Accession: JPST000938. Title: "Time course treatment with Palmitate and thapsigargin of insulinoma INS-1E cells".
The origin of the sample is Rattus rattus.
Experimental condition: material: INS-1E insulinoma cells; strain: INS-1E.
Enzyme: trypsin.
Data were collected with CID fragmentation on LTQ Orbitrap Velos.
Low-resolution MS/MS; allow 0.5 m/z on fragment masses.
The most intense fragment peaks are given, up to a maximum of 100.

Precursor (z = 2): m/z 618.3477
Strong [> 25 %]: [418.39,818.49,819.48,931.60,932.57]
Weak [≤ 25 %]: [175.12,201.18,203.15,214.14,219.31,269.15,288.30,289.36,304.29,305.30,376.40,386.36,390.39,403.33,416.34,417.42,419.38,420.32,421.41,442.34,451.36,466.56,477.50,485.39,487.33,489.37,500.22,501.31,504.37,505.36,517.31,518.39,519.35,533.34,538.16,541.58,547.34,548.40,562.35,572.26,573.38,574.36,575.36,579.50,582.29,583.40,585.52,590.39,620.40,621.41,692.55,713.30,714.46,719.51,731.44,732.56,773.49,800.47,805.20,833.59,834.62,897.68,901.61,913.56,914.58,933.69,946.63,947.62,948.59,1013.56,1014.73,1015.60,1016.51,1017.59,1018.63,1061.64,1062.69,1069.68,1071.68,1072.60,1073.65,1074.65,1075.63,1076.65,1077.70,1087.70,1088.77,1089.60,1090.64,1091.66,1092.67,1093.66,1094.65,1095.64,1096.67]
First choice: (itraq8)-LSDVNVER
P(correct): 0.99
Theoretical neutral mass: 1234.6824 Da; Matched intensity: 38%; Cleavages seen: 7 of 7; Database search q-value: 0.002; Observed mass: 1234.681 Da; Order not shown by the fragments: none
Annotated peaks:
- y1, 175.12
- y2, 304.29
- a1, 390.39
- y3, 403.33
- b1, 418.39
- b1 iso1, 419.38
- a2, 477.50
- b2-H2O, 487.33
- b2, 505.36
- y4, 517.31
- y4 iso1, 518.39
- b3, 620.40
- b3 iso1, 621.41
- y6-NH3, 714.46
- b4, 719.51
- y6, 731.44
- y6 iso1, 732.56
- y7-H2O, 800.47
- y7, 818.49
- y7 iso1, 819.48
- b5, 833.59
- b5 iso1, 834.62
- b7, 1061.64
- b7 iso1, 1062.69